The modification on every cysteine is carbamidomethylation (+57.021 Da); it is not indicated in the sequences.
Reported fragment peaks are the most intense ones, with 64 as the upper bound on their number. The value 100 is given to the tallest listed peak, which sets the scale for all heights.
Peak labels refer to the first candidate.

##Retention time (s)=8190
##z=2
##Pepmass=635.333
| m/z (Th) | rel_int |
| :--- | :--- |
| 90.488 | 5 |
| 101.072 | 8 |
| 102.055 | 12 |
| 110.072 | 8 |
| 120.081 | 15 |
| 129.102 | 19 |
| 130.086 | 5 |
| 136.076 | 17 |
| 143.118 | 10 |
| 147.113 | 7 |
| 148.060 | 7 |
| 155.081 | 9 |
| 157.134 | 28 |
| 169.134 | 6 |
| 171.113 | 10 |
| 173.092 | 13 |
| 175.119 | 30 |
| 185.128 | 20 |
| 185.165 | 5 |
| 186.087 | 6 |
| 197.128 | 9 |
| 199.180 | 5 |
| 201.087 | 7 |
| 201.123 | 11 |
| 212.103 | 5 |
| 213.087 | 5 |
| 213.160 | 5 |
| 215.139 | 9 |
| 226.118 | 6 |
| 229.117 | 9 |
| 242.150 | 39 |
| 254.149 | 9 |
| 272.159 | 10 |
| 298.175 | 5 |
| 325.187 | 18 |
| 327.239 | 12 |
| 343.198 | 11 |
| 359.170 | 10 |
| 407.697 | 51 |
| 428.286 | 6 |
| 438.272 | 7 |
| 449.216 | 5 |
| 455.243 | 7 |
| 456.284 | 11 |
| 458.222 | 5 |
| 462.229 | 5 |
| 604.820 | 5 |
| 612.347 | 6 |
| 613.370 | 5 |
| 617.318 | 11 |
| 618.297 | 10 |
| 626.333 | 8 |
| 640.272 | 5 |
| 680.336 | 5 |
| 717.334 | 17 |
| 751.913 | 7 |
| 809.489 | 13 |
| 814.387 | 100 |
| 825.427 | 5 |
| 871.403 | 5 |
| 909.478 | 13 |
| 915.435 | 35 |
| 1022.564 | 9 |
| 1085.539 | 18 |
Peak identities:
175.119: y1 +R
717.334: y6
359.170: y6^2
814.387: y7 +P
407.697: y7^2
915.435: y8 +T
458.222: y8^2
1085.539: y10 +GL
185.128: b2 +AL
242.150: b3 +G
456.284: b5 +LT
909.478: b9
449.216: y8-H2O^2
438.272: b5-H2O
157.134: a2
428.286: a5
626.333: prec-H2O^2
143.118: internal LG-CO
171.113: internal LG
197.128: internal LT-H2O
215.139: internal LT
226.118: internal PQ
254.149: internal GLT-H2O
272.159: internal GLT
640.272: internal PPQMAD
101.072: Q immonium
Potential peptides:
- ALGLTPPQMADR	0.99
PTMs: none | Elemental formula: C54H92N16O17S | Monoisotopic mass: 1268.6547 Da | Intensity explained: 60% | Backbone bonds with an ion: 7 of 11 | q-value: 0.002 | Specificity: one end was not made by the enzyme

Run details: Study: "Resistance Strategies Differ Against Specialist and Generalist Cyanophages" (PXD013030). Conditions of this sample: organism: Synechococcus; treatment: cyanophage infection. Proteins were cut into peptides with trypsin. How were the spectra acquired? On Q Exactive, using HCD.